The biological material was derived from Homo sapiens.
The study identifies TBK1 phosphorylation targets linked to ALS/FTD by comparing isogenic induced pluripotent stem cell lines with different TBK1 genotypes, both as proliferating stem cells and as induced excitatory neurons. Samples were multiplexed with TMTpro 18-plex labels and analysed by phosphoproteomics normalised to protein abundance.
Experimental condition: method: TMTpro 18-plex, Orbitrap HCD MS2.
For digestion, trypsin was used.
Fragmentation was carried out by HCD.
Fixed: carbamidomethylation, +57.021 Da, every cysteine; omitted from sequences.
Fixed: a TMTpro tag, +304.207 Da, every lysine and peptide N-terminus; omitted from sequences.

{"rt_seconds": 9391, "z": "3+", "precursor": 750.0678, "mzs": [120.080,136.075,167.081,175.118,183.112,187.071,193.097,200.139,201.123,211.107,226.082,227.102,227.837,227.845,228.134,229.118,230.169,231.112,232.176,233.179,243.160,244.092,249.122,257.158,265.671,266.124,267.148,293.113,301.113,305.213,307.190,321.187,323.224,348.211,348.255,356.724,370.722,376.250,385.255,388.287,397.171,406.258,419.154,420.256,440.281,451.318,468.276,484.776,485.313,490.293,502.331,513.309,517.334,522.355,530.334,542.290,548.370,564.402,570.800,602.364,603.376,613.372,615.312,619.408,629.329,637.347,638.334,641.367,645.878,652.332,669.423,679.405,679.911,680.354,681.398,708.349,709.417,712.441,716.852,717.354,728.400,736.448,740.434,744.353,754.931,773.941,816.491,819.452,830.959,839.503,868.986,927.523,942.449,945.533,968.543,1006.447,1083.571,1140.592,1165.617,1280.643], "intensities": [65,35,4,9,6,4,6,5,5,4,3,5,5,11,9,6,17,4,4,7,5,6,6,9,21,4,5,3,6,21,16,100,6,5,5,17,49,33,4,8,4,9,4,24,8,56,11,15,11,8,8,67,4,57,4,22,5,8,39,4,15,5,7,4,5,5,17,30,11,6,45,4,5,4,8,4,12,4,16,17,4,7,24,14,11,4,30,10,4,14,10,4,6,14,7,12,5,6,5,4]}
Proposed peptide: AHQVVEDGYEFFAK (prob. 99%)
Modifications: only the fixed ones; Mass error: -0.2 ppm; Intensity explained: 66%; Cleavages seen: 13 of 13; Precursor neutral mass: 2247.182 Da; Residues whose order the peaks leave open: none
Fragment assignments:
ion	m/z
imm F	120.080
imm Y	136.075
internal-QV-CO	200.139
internal-VE-CO	201.123
internal-VE-H2O	211.107
internal-QV	228.134
internal-VE	229.118
b2++	257.158
internal-HQ	266.124
internal-YE	293.113
tag ion	305.213
b3++	321.187
a1+	348.255
b4++	370.722
b1+	376.250
b5++	420.256
y1+	451.318
b6++	484.776
a2+	485.313
b2+	513.309
y2+	522.355
b7++	542.290
b8++	570.800
a3+	613.372
b3+	641.367
b9++	652.332
y3+	669.423
a4+	712.441
b10++	716.852
b10++ iso1	717.354
b4+	740.434
y4+	816.491
b5+	839.503
y5-H2O+	927.523
y5+	945.533
b6+	968.543
b7+	1083.571
b8+	1140.592
y7+	1165.617
y8+	1280.643